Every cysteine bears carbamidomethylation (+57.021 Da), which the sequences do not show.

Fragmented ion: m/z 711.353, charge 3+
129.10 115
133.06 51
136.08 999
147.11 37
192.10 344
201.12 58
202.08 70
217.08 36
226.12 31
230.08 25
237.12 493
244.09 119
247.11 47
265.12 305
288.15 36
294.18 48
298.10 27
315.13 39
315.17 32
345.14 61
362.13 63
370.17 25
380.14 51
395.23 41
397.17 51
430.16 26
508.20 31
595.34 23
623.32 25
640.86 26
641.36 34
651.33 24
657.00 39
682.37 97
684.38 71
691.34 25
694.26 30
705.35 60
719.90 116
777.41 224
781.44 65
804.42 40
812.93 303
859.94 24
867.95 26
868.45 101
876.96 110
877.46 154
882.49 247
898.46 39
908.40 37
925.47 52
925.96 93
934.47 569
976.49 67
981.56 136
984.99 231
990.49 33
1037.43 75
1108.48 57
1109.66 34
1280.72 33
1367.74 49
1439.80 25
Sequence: YTDQADASGNKVTVSK[+72.0211]TFK, fair
Observed mass: 2131.037 Da
Peak annotations:
y1-H2O 129.10
Imm-Y 136.08
y1 147.11
int(VT) 201.12
int(TD) 217.08
a2 237.12
int(DQ) 244.09
b2-H2O 247.11
b2 265.12
int(SK[+72.0211]) 288.15
y2 294.18
int(DQA) 315.13
int(TDQ) 345.14
b3-H2O 362.13
b3 380.14
y3 395.23
int(DQAD) 430.16
b4 508.20
y4 595.34
y17+++ 623.32
y11++ 640.86
y11++ isotope 641.36
y18+++ 657.00
y5 682.37
y12++ 684.38
b6 694.26
p-H2O+++ 705.35
y13++ 719.90
y14++ 777.41
y6 781.44
y15-NH3++ 804.42
y15++ 812.93
y16-H2O++ 867.95
y16-NH3++ 868.45
y16++ 876.96
y16++ isotope 877.46
y7 882.49
y17-H2O++ 925.47
y17-NH3++ 925.96
y17++ 934.47
y8 981.56
y18++ 984.99
y9 1109.66
y11 1280.72
y12 1367.74

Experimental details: Source species: Nitrososphaera viennensis EN76. Recorded for this sample: strain: EN76; material: membrane protein complex (ammonia monooxygenase band); treatment: DSSO cross-linking; medium: freshwater medium with ammonium chloride and pyruvate, continuous culture; extract: DDM membrane extract, BN-PAGE band 7. The peptides result from digestion with trypsin. Fragmentation: HCD; instrument: Q Exactive HF.